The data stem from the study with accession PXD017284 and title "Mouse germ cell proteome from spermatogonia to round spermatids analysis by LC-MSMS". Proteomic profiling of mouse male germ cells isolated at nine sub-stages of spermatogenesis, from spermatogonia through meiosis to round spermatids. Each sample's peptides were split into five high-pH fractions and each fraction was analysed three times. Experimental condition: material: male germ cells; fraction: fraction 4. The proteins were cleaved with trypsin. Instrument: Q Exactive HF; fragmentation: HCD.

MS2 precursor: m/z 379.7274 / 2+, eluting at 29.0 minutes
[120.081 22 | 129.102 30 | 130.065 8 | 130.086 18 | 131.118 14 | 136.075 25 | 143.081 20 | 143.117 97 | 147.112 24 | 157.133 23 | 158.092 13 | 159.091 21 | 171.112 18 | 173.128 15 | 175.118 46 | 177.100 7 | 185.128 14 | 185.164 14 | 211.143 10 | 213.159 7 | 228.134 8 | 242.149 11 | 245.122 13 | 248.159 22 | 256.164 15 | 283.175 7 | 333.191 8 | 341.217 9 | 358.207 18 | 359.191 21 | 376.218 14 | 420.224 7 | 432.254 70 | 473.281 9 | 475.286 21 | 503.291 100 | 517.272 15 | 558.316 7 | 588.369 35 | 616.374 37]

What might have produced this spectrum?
{"AALAGLSR": "almost certain, 98%"}

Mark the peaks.
143.081	b2
158.092	y1-NH3
175.118	y1
242.149	int(LAG)
245.122	y2-NH3
256.164	b3
358.207	y3-NH3
432.254	y4
503.291	y5
616.374	y6